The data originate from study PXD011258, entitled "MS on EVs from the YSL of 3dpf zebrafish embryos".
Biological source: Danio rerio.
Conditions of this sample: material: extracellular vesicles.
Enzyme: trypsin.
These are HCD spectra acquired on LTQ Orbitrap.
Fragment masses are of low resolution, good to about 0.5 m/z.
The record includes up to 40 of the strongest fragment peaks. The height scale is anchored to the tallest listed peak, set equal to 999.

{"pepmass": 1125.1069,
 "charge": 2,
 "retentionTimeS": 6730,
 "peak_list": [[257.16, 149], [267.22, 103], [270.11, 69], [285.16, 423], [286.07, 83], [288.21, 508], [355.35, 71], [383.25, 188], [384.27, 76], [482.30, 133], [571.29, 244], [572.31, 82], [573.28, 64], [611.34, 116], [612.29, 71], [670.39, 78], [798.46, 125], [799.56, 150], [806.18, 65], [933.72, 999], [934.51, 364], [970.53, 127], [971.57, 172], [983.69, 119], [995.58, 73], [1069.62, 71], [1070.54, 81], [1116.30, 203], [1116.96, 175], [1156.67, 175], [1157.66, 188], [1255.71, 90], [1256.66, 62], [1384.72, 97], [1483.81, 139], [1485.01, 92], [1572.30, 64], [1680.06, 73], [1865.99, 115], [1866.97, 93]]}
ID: (ac)-EIVPGDIVEVSVGDKVPADIR
Estimated confidence: 70%
Also possible: something else (30%)
Precursor neutral mass: 2248.199 Da
Labelled peaks:
m/z 288.21: y2+
m/z 571.29: y5+
m/z 670.39: y6+
m/z 798.46: y7+
m/z 970.53: y9+
m/z 1069.62: y10+
m/z 1156.67: y11+
m/z 1255.71: y12+
m/z 1384.72: y13+
m/z 1483.81: y14+
m/z 1865.99: y18+
m/z 933.72: y18++
m/z 285.16: b2+
m/z 270.11: y2-H2O+
m/z 267.22: b2-H2O+
m/z 257.16: a2+
m/z 1116.30: prec-H2O++
m/z 1116.96: prec-NH3++
m/z 572.31: y5+ isotope
m/z 1256.66: y12+ isotope
m/z 1485.01: y14+ isotope
m/z 1866.97: y18+ isotope